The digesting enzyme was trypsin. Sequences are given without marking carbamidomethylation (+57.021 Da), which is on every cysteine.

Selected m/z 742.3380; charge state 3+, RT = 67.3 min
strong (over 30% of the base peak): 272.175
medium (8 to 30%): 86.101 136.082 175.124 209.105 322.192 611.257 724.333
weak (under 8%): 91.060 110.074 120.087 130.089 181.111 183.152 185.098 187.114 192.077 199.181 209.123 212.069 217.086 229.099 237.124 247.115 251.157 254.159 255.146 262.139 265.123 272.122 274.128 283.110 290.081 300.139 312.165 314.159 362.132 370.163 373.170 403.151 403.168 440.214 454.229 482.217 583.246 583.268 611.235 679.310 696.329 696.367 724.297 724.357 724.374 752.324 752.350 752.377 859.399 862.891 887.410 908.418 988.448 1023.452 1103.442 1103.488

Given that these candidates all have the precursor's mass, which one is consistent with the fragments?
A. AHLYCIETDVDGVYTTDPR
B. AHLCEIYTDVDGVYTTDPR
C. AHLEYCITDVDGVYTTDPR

B (AHLCEIYTDVDGVYTTDPR). How many b and y ions does each candidate match? 10 for A, 13 for B and 10 for C.

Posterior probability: 99%
Marked peaks:
* 110.074 = imm. H
* 175.124 = y1
* 181.111 = a2
* 185.098 = y3-H2O^2+
* 209.105 = b2
* 217.086 = int TD
* 237.124 = int YT-CO
* 254.159 = y2-H2O
* 255.146 = y2-NH3
* 265.123 = int YT
* 272.122 = int VDG
* 272.175 = y2
* 290.081 = int CE
* 322.192 = b3
* 370.163 = y3-NH3
* 403.168 = int LCE
* 454.229 = a4
* 482.217 = b4
* 583.268 = a5
* 611.257 = b5
* 724.333 = b6
* 752.350 = y6
* 859.399 = a7
* 887.410 = b7
* 908.418 = y8
* 988.448 = b8
* 1023.452 = y9
* 1103.488 = b9